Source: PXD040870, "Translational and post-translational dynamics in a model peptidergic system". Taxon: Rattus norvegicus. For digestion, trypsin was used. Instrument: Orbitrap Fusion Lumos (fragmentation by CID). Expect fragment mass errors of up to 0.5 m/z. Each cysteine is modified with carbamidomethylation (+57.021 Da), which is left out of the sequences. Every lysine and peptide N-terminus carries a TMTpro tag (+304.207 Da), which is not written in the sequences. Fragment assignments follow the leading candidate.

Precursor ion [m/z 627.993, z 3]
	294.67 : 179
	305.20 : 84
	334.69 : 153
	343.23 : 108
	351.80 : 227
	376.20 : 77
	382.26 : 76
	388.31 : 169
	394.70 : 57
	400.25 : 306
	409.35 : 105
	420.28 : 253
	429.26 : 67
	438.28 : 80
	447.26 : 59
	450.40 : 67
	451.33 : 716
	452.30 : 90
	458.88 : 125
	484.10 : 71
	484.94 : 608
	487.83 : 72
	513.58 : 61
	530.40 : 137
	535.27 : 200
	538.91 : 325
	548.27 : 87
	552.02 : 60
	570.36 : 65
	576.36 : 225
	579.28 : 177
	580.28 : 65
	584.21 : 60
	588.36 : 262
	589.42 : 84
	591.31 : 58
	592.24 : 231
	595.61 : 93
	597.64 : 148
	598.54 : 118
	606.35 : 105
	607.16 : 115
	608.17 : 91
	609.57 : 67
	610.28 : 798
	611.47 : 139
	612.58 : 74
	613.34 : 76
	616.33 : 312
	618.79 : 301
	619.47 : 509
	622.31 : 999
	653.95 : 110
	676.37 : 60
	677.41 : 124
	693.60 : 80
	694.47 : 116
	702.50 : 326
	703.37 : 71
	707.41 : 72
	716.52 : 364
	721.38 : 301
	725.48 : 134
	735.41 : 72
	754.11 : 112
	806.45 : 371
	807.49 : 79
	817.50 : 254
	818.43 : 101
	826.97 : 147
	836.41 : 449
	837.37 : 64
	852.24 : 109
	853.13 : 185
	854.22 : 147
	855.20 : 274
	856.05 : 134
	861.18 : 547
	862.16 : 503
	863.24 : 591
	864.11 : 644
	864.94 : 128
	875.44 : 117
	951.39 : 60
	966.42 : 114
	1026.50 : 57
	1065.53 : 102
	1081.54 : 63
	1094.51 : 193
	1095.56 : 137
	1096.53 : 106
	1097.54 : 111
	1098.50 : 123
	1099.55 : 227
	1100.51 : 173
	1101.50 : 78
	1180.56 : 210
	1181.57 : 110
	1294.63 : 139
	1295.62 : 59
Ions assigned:
mz,ion
451.33,y1 +K
588.36,y2 +H
702.50,y3 +N
351.80,y3 2+
817.50,y4 +D
409.35,y4 2+
458.88,y5 2+ +V
538.91,y6 2+ +C
653.95,y8 2+ +TE
754.11,y10 2+ +AE
376.20,b1 +A
447.26,b2 +A
576.36,b3 +E
677.41,b4 +T
806.45,b5 +E
966.42,b6 +C
1065.53,b7 +V
1180.56,b8 +D
1294.63,b9 +N
716.52,b10 2+ +H
570.36,y2-H2O
429.26,b2-H2O
394.70,b5-H2O 2+
707.41,b10-H2O 2+
548.27,a3
622.31,prec-H2O 3+
452.30,y1 iso1
589.42,y2 iso1
703.37,y3 iso1
807.49,b5 iso1
818.43,y4 iso1
1181.57,b8 iso1
1295.62,b9 iso1
Best hit: AAETECVDNHK, firm
Modified residues: only the fixed ones
Explained intensity: 34%
Backbone bonds with an ion: 10 of 10
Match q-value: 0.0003
Organism: Rattus norvegicus
Precursor neutral mass: 1880.957 Da
Residues the ladder does not order: none